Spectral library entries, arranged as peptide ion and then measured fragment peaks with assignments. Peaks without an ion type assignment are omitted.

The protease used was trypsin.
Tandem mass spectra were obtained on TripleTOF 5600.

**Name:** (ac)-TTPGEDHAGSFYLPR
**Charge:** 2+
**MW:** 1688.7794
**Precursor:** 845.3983
m/z|I|Ion
272.172|1|y2+
723.341|9|y13++
773.863|2|y14++
839.444|3|y7+
910.480|4|y8+
1047.547|1|y9+
1162.556|1|y10+
1445.668|2|y13+
1689.785|100|prec+
$$$$
Certainty: very strong, 99%